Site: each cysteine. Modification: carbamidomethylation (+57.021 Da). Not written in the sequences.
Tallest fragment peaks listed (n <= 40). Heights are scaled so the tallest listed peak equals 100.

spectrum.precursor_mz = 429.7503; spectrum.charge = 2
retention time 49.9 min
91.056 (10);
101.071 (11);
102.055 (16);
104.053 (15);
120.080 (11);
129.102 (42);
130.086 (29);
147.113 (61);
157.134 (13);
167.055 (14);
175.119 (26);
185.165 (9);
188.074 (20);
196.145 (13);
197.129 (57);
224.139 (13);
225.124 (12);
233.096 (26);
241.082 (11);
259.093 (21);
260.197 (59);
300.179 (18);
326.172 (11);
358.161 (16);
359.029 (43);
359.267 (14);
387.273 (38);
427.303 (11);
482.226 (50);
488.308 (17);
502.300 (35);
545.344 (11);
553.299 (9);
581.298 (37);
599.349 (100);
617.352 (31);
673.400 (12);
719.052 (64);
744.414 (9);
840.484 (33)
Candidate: QLEEVLK
Confidence: confident
Molecular formula: C38H67N9O13
Calculated monoisotopic mass: 857.4858 Da
Cleavages seen: 5 of 6
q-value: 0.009
Precursor neutral mass: 857.486 Da
Peak annotations:
91.056 (10) none;
101.071 (11) a1;
102.055 (16) immonium E;
104.053 (15) none;
120.080 (11) none;
129.102 (42) y1-H2O;
130.086 (29) y1-NH3;
147.113 (61) y1;
157.134 (13) none;
167.055 (14) none;
175.119 (26) none;
185.165 (9) none;
188.074 (20) none;
196.145 (13) none;
197.129 (57) none;
224.139 (13) b2-H2O;
225.124 (12) b2-NH3;
233.096 (26) none;
241.082 (11) internal-EE-H2O;
259.093 (21) internal-EE;
260.197 (59) y2;
300.179 (18) none;
326.172 (11) none;
358.161 (16) internal-EEV;
359.029 (43) none;
359.267 (14) y3;
387.273 (38) none;
427.303 (11) none;
482.226 (50) b4-H2O;
488.308 (17) y4;
502.300 (35) none;
545.344 (11) none;
553.299 (9) none;
581.298 (37) b5-H2O;
599.349 (100) none;
617.352 (31) y5;
673.400 (12) none;
719.052 (64) none;
744.414 (9) none;
840.484 (33) none

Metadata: Sample details: organism: Lepyronia quadrangularis; material: spermatostyles (pooled from several males); extract: SDS-PAGE gel slice, in-gel tryptic digest; fraction: gel slice 3. Digest: trypsin. Data were collected on Orbitrap Fusion Lumos.